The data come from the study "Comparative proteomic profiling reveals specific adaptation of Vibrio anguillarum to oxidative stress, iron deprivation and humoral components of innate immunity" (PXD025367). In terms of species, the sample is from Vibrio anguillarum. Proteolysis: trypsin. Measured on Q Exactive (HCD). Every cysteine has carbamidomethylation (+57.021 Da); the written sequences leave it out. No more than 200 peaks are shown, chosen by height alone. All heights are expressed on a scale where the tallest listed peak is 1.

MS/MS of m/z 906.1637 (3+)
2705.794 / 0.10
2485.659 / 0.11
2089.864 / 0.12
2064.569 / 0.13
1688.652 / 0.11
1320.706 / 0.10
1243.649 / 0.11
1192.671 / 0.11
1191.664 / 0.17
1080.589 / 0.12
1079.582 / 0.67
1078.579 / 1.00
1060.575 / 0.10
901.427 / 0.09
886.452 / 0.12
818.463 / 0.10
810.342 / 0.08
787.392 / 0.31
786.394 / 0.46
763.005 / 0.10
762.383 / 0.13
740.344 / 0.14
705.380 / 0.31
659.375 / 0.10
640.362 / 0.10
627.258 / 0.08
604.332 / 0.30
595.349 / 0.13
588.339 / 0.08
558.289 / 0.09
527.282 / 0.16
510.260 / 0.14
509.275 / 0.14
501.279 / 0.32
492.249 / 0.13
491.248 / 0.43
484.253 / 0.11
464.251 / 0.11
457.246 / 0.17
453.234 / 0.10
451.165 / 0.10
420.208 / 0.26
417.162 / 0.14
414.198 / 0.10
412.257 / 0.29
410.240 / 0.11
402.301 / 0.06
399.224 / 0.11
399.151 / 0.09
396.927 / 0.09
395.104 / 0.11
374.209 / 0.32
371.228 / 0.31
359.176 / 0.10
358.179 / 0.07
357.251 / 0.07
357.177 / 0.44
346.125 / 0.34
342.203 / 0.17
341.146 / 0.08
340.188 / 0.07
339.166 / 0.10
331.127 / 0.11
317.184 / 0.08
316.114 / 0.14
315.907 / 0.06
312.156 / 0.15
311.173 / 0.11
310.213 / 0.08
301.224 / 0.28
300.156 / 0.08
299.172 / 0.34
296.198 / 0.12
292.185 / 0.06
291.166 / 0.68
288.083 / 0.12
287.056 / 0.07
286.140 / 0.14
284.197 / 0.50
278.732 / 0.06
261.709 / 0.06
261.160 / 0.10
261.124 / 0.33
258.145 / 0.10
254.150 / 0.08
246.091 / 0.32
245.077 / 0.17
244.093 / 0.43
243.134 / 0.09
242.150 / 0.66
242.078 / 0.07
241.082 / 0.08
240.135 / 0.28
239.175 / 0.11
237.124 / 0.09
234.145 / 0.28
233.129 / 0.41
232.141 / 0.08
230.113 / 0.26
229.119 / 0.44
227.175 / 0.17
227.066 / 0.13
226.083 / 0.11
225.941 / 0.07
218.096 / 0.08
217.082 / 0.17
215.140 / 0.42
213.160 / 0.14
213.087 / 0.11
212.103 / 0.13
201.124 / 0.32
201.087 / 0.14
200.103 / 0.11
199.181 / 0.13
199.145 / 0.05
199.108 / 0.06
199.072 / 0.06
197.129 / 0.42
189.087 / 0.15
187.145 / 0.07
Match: LGLQDLLTDEAVKELPYLTLAEGSK [very high, 99%]
PTMs: none | Bond coverage: 14 of 24 | Protein: Pyruvate dehydrogenase E1 component (aceE, A0A289G9Q7) | Residues the ladder does not order: L1-L3, L7-K13, P16-Y17, S24-K25
Fragment annotation:
y2 234.145
y5-H2O^2+ 237.124
b3 284.197
y3 291.166
internal GLQ 299.172
internal EAV 300.156
internal DEA 316.114
internal ELP 340.188
internal DLL 342.203
internal TDE 346.125
internal LQD 357.177
internal LQD isotope 358.179
internal KEL 371.228
internal LPY 374.209
b4 412.257
internal GLQD 414.198
internal TDEA 417.162
y4 420.208
y5 491.248
y5 isotope 492.249
b5-H2O 509.275
b5-NH3 510.260
b5 527.282
internal PYLTL 588.339
y6 604.332
b6 640.362
internal PYLTLA 659.375
y7 705.380
y8 818.463
y10-H2O 1060.575
y10 1078.579
y10 isotope 1079.582
y10 2nd isotope 1080.589
y11 1191.664
y11 isotope 1192.671
y12 1320.706